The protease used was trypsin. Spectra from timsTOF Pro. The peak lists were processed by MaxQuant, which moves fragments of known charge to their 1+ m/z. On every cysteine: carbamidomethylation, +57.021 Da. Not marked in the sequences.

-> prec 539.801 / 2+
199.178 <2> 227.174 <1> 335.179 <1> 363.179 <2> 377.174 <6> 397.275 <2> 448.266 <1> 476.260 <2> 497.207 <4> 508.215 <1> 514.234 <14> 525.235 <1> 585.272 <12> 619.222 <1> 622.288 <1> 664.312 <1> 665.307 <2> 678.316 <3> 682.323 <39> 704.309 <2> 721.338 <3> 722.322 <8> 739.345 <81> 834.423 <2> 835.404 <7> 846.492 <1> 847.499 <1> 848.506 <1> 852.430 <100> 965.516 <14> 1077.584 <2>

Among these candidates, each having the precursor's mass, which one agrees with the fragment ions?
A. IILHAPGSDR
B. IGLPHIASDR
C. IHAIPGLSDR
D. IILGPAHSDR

Answer: D
A count of matched b and y ions gives 5 for A, 2 for B, 2 for C and 9 for D.

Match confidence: 99%
Fragment matches:
199.18,a2+
227.17,b2+
363.18,internal GPAH
377.17,y3+
397.28,b4+
497.21,y4-NH3+
508.22,internal PAHSD
514.23,y4+
585.27,y5+
664.31,y6-H2O+
682.32,y6+
721.34,y7-H2O+
722.32,y7-NH3+
739.35,y7+
834.42,y8-H2O+
835.40,y8-NH3+
852.43,y8+
965.52,y9+